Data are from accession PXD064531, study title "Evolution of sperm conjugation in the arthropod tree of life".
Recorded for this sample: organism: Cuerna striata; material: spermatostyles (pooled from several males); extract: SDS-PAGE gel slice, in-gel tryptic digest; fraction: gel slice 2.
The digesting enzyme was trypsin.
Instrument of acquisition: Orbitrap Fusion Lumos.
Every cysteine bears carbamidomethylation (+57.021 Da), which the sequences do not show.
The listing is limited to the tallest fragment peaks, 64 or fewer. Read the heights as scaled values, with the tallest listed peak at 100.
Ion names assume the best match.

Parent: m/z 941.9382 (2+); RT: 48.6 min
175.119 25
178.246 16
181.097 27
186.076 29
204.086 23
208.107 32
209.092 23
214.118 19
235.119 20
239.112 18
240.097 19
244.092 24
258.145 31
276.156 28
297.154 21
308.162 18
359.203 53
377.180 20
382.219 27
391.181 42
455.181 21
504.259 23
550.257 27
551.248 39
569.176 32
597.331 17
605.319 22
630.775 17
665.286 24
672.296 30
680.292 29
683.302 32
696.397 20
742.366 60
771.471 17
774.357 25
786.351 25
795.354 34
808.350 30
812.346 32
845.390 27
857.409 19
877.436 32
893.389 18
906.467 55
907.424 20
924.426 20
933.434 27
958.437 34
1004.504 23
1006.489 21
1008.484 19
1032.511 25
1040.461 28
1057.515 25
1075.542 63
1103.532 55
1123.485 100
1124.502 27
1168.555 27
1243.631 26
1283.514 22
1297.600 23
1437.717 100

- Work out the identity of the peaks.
  276.156 y(2)+ +EK
391.181 y(3)+ +D
504.259 y(4)+ +I
605.319 y(5)+ +T
742.366 y(6)+ +H
857.409 y(7)+ +D
958.437 y(8)+ +T
1057.515 y(9)+ +V
258.145 y(2)-H2O+
1168.555 y(10)-H2O+
1297.600 y(11)-H2O+
208.107 b(2)-H2O+
209.092 b(2)-NH3+
308.162 b(3)-NH3+
550.257 b(5)-H2O+
551.248 b(5)-NH3+
680.292 b(6)-NH3+
808.350 b(7)-H2O+
907.424 b(8)-H2O+
1123.485 b(10)-H2O+
630.775 b(11)-H2O++
795.354 b(14)-H2O++
933.434 p-NH3++

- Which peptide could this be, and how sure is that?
  QPVNEEEVTDHTIDEK [0.99]

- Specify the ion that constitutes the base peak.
  The identity of the m/z 1123.485 peak is b(10)-H2O+: the first 10 residues (QPVNEEEVTD), charge 1+ after loss of water.

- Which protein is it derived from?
  Uncharacterized protein (g.10496, A0A1B6FNT3, Cuerna arida), residues 749 to 764.